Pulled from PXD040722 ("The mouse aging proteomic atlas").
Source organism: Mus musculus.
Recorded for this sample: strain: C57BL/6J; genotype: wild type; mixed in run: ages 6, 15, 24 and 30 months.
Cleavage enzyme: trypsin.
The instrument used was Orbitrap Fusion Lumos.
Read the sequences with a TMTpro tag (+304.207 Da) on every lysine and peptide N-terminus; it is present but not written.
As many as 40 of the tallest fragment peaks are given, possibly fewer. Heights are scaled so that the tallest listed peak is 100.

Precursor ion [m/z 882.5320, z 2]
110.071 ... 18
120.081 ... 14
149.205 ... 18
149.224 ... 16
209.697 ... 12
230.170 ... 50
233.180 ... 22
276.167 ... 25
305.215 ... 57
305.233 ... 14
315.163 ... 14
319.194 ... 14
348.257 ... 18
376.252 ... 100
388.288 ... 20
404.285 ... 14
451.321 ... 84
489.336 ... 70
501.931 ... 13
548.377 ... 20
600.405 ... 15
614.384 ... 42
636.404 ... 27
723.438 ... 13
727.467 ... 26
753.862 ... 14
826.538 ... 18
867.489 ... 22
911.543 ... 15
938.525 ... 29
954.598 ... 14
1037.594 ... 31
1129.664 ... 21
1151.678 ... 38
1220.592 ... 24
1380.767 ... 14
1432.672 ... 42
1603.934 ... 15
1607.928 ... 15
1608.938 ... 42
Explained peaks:
| m/z | ion |
|---|---|
| 451.321 | y1 +K |
| 614.384 | y2 +Y |
| 727.467 | y3 +L |
| 826.538 | y4 +V |
| 954.598 | y6 +GA |
| 376.252 | b1 +A |
| 489.336 | b2 +L |
| 636.404 | b3 +F |
| 723.438 | b4 +S |
| 867.489 | b6 +SG |
| 938.525 | b7 +A |
| 1037.594 | b8 +V |
| 348.257 | a1 |
| 120.081 | imm F |
| 305.215 | whole tag |
What it could be:
* ALFSSGAVLYK [99%]
PTMs: only the fixed ones | Formula: C71[13C]14H136N14[15N]4O21 | Source protein: Squalene monooxygenase (Sqle, P52019) | Location: 544-554 | Organism: Mus musculus | Measured neutral mass: 1763.049 Da | Order not fixed by the main ion series: none